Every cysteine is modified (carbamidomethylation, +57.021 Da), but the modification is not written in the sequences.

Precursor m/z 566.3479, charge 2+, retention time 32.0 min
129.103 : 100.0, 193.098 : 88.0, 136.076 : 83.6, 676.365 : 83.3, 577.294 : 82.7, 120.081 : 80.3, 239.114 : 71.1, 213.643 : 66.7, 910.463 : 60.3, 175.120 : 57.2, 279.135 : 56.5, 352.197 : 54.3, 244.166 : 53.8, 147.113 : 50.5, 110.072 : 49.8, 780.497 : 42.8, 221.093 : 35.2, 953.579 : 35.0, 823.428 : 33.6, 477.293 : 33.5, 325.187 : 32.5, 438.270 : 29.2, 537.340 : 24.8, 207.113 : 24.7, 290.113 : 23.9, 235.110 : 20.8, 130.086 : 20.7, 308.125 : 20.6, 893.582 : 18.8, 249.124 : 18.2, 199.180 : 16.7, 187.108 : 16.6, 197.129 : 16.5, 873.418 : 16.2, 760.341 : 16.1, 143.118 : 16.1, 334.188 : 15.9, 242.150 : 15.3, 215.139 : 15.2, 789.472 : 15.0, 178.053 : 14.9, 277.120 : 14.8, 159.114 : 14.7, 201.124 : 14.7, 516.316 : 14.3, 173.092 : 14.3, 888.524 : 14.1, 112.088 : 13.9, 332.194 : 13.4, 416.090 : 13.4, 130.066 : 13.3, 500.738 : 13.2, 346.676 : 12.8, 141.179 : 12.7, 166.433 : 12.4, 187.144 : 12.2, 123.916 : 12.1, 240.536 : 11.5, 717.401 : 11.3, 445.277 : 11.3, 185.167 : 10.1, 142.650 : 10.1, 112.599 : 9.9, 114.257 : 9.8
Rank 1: THLPVQLVPK
P(correct): 0.99
Molecular formula: C53H90N14O13
Theoretical neutral mass: 1130.6812 Da
Explained intensity: 30%
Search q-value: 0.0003
Neutral mass: 1130.681 Da
Fragment ions: 147.113 is y1, 244.166 is y2, 780.497 is y7, 893.582 is y8, 239.114 is b2, 352.197 is b3, 888.524 is b8, 129.103 is y1-H2O, 130.086 is y1-NH3, 334.188 is b3-H2O, 325.187 is PVQ internal, 438.270 is LPVQ internal, 537.340 is PVQLV internal, 110.072 is imm H

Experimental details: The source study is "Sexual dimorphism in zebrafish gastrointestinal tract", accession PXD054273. Sample organism: Danio rerio. Sample conditions: material: gastrointestinal tract. Digestion enzyme: trypsin. Instrument and fragmentation method: Q Exactive HF, HCD.